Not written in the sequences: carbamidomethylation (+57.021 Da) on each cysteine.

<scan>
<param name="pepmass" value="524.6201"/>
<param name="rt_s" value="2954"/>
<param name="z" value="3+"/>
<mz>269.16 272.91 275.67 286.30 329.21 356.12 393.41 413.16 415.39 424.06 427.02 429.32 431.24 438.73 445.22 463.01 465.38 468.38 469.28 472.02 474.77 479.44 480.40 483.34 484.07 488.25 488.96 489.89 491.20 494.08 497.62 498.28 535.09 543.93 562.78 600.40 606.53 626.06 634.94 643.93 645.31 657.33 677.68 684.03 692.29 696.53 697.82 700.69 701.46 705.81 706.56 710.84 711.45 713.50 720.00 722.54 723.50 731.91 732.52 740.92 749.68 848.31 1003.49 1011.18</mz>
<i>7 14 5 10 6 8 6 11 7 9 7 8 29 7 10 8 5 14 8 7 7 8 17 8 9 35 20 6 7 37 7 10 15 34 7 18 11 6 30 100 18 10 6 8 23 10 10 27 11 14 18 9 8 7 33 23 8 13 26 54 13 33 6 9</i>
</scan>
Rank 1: GNLQMLEQLDLIGK
How sure: tentative, 55%
Close rivals: AMTWASNKIPVPTR - speculative, 15%
Another sequence also explains some of the peaks.
Precursor neutral mass: 1570.838 Da
Assigned peaks for the leading candidate:
b4+ 413.16
b6+ 657.33
b10-H2O++ 562.78
b13++ 713.50

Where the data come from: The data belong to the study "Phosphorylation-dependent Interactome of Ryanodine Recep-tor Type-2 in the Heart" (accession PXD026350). Species sampled: Mus musculus. Sample details: material: heart ventricle lysate. The digestion used trypsin. Instrument and fragmentation method: LTQ Orbitrap Discovery, CID. Fragment m/z values are accurate only to about 0.5.